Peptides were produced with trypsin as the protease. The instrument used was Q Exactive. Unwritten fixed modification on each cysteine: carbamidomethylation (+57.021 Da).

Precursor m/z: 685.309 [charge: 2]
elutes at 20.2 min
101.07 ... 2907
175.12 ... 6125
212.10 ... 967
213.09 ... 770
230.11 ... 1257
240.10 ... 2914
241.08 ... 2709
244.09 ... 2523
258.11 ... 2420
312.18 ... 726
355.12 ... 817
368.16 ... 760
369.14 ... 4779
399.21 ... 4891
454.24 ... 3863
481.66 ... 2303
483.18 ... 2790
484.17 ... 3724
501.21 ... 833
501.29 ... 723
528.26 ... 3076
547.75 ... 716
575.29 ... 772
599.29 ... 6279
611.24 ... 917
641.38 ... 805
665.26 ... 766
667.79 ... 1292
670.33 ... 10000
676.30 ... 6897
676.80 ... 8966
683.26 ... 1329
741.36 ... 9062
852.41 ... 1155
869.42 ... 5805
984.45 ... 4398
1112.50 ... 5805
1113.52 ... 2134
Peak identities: 175.12 -> y1, 312.18 -> y2, 399.21 -> y3, 528.26 -> y4, 599.29 -> y5, 670.33 -> y6, 741.36 -> y7, 869.42 -> y8, 984.45 -> y9, 1112.50 -> y10, 258.11 -> b2, 547.75 -> y10-H2O++, 240.10 -> b2-H2O, 241.08 -> b2-NH3, 368.16 -> b3-H2O, 369.14 -> b3-NH3, 483.18 -> b4-H2O, 484.17 -> b4-NH3, 611.24 -> b5-H2O, 683.26 -> b6-NH3, 101.07 -> a1, 230.11 -> a2, 676.30 -> prec-H2O++, 676.80 -> prec-NH3++, 244.09 -> internal-QD
Putative peptide: QEQDQAAAESHR (99%)
Mods: none; Chemical formula: C53H84N20O23; Bond coverage: 10 of 11; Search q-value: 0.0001